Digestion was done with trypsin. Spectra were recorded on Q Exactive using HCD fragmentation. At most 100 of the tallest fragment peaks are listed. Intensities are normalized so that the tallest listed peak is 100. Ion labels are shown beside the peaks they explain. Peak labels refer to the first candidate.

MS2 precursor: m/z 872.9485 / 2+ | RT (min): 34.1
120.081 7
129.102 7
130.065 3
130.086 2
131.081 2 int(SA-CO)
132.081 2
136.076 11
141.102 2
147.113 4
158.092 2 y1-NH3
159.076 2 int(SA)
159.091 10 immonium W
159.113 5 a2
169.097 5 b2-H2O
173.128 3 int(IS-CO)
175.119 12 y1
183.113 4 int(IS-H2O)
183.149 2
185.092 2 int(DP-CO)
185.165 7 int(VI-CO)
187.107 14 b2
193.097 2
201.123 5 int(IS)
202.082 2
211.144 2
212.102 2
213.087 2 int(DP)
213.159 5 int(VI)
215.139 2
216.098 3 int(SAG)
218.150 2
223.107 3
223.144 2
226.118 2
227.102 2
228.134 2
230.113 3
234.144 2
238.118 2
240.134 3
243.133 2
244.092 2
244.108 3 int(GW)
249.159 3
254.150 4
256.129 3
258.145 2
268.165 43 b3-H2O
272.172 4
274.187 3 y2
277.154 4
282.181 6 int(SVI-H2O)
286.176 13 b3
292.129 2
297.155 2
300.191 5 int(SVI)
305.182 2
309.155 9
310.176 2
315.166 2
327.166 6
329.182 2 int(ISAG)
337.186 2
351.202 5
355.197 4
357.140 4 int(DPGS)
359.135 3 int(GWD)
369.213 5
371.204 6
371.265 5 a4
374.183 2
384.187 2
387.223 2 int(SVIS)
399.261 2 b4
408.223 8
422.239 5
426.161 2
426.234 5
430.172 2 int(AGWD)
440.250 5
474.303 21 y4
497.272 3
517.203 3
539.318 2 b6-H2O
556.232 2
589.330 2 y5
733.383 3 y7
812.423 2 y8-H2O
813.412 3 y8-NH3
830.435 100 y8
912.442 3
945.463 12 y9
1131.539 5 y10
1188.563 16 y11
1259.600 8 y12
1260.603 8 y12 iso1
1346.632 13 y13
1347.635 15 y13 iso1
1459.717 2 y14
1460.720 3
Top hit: VSVISAGWDPGSDSIVR - firm
Mods: none
Elemental formula: C76H121N21O26
Bonds covered: 13 of 16
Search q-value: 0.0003
Precursor neutral mass: 1743.882 Da
Residues the ladder does not order: V1-S2, G11-S12, S14-I15